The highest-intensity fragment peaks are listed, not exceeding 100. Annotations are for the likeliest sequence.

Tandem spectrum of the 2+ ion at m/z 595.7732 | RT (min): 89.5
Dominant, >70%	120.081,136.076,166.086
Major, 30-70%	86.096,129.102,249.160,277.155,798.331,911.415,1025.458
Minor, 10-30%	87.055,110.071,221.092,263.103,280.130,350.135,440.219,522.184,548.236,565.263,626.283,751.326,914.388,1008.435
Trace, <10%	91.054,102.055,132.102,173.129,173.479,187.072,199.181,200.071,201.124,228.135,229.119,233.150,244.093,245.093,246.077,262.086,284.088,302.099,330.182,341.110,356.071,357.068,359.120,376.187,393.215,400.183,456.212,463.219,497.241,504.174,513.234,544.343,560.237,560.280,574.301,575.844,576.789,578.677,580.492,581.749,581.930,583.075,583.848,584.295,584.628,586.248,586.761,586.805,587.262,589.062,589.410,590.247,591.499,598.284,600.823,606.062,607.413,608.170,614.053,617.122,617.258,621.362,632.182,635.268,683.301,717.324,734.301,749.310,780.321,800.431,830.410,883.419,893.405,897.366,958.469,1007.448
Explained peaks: y1 +F 166.086 | y2 +N 280.130 | y3 +L 393.215 | y5 +GD 565.263 | y7 +GE 751.326 | y8 +Y 914.388 | b2 +YL 277.155 | b3 +Y 440.219 | b4 +G 497.241 | b5 +E 626.283 | b6 +G 683.301 | b7 +D 798.331 | b8 +L 911.415 | b9 +N 1025.458 | y2-NH3 263.103 | y3-NH3 376.187 | y5-NH3 548.236 | y7-NH3 734.301 | y8-NH3 897.366 | b7-H2O 780.321 | b8-H2O 893.405 | b9-H2O 1007.448 | b9-NH3 1008.435 | a2 249.160 | a5 598.284 | a8 883.419 | precursor-NH3²⁺ 587.262 | GE internal 187.072 | DL-CO internal 201.124 | YG internal 221.092 | LN internal 228.135 | DL internal 229.119 | GEG internal 244.093 | EGD-H2O internal 284.088 | EGD internal 302.099 | YGE internal 350.135 | GEGD internal 359.120 | GDLN internal 400.183 | LYGE internal 463.219 | Imm-L/I 86.096 | Imm-N 87.055 | Imm-E 102.055 | Imm-F 120.081 | Imm-Y 136.076
Possible peptides:
* YLYGEGDLNF	secure, 99%
Chemical formula: C56H75N11O18 | Calculated monoisotopic mass: 1189.5292 Da | Precursor error: +2.3 ppm | Explained intensity: 72% | Backbone bonds with an ion: 8 of 9 | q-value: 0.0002 | Observed mass: 1189.532 Da | Residues the ladder does not order: Y1-L2

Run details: organism=Homo sapiens. Recorded for this sample: run type: fraction series; strain: SK-N-MC expressing HLA-A*02:01; material: cells; health: Ewing sarcoma; treatment: interferon gamma; dose: 100 IU/mL; time: 24 h; extract: HLA class I peptides (bb7.2 immunoprecipitation); fraction: 5. Proteolytic digestion was not part of the sample preparation. The instrument was Orbitrap Fusion, and the fragmentation method was HCD.